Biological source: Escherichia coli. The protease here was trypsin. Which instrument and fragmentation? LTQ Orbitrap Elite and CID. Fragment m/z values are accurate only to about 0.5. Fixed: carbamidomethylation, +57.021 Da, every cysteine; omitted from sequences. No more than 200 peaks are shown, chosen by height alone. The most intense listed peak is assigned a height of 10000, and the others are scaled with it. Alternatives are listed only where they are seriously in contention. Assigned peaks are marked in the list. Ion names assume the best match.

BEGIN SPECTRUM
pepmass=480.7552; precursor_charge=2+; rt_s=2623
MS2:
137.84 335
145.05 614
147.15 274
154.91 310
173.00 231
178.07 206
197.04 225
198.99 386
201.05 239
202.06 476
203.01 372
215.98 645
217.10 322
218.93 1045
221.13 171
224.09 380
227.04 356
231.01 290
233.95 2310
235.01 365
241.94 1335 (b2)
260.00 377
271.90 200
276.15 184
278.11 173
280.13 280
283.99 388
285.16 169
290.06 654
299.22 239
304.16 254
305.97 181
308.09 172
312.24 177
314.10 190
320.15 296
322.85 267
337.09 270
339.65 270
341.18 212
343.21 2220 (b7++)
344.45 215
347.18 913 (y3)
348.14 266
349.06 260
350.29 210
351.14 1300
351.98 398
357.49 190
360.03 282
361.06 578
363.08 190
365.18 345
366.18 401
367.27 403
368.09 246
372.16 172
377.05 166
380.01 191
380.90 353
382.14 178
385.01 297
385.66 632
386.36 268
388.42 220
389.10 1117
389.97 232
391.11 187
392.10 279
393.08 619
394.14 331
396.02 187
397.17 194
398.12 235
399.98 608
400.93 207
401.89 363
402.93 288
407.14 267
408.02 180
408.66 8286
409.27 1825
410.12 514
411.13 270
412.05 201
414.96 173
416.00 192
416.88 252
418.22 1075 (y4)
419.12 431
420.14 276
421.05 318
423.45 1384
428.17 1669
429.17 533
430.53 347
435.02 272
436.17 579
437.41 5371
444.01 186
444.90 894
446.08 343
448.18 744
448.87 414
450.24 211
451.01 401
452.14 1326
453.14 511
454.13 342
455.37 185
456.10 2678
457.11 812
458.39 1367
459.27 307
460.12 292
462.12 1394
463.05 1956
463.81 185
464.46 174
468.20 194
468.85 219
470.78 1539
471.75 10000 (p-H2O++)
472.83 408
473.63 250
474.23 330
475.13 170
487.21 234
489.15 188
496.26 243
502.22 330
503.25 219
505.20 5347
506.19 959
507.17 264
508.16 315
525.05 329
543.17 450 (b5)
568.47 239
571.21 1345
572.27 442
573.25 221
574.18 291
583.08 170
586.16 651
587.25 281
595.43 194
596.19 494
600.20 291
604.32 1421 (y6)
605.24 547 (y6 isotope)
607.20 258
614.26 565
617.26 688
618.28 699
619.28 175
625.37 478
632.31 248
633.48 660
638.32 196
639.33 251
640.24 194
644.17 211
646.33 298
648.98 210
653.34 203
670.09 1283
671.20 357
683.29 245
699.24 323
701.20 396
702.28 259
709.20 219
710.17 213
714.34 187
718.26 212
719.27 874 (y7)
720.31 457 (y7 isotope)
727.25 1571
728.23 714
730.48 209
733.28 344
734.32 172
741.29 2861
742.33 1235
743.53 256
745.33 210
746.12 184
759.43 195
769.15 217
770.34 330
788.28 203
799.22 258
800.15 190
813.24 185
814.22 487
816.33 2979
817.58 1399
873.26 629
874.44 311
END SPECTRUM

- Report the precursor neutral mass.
  Subtract 1.00728 from the m/z and multiply the result by 2: 959.496 Da.

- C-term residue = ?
  Lysine, i.e. K.

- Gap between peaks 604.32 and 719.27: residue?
  Gap of 114.95 observed, consistent with residue mass 115.03 for aspartate (D).

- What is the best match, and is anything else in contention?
  KIDDAAAEK (probable, 95%)

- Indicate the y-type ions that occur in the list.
  y3, y4, y6 and y7.